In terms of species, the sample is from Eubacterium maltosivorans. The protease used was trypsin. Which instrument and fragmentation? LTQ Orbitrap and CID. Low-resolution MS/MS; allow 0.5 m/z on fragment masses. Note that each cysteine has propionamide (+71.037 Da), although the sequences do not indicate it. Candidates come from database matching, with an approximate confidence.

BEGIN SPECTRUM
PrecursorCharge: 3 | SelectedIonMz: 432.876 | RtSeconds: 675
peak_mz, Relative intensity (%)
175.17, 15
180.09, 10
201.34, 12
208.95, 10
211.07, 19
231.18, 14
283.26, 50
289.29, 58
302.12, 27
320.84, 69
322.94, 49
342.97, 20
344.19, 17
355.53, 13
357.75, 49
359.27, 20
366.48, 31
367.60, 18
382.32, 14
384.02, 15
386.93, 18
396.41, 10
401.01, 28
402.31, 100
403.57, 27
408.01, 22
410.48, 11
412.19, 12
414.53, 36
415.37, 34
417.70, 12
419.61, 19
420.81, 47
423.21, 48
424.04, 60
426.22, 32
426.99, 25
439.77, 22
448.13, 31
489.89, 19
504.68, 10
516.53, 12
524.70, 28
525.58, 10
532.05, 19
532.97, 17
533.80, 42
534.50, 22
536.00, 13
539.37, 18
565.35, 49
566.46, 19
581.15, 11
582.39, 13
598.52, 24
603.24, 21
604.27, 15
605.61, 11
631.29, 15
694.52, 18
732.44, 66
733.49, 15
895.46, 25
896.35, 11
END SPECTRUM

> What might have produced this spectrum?
1. TERSEEYINR (prob. 0.99)

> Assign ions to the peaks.
y(1) at 175.17 | b(2) at 231.18 | y(4)(2+) at 283.26 | y(2) at 289.29 | b(5)(2+) at 302.12 | b(6)-H2O(2+) at 357.75 | a(3) at 359.27 | y(3) at 402.31 | y(6)(2+) at 412.19 | b(7)(2+) at 448.13 | y(8)(2+) at 533.80 | y(4) at 565.35 | y(4) 13C at 566.46 | y(9)(2+) at 598.52 | y(5) at 694.52 | b(6) at 732.44 | b(6) 13C at 733.49 | b(7) at 895.46 | b(7) 13C at 896.35

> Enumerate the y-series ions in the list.
y1, y2, y3, y4, y5, y6, y8 and y9.

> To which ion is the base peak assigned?
The ion at m/z 402.31 is y(3), corresponding to the last 3 residues (INR), charge 1+.